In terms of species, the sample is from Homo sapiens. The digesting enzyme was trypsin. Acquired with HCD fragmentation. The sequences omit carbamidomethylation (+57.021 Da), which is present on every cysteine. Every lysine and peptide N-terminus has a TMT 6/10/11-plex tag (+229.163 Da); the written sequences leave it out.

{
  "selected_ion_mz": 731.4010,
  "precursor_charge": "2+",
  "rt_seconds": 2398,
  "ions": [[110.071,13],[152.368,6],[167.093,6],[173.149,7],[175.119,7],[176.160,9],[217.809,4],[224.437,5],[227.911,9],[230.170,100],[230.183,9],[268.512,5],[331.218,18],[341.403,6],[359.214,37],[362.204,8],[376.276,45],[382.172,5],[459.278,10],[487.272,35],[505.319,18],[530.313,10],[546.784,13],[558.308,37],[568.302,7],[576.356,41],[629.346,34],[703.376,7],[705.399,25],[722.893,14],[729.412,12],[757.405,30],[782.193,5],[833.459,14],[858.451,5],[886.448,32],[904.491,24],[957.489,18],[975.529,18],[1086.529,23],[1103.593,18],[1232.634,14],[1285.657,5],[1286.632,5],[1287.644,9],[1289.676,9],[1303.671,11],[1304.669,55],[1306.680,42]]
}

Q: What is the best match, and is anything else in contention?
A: EQAAQEAEK 0.99

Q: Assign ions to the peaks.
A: 376.28 = y1, 505.32 = y2, 576.36 = y3, 705.40 = y4, 833.46 = y5, 904.49 = y6, 975.53 = y7, 1103.59 = y8, 359.21 = b1, 487.27 = b2, 558.31 = b3, 629.35 = b4, 757.41 = b5, 886.45 = b6, 957.49 = b7, 1086.53 = b8, 331.22 = a1, 459.28 = a2, 530.31 = a3, 729.41 = a5, 858.45 = a6, 722.89 = prec-NH3++, 230.17 = whole tag

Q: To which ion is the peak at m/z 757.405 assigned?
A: At m/z 757.405: b5, corresponding to the first 5 residues (EQAAQ), charge 1+.

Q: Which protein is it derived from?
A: Motor neuron and pancreas homeobox protein 1 (MNX1, P50219), residues 304 to 312.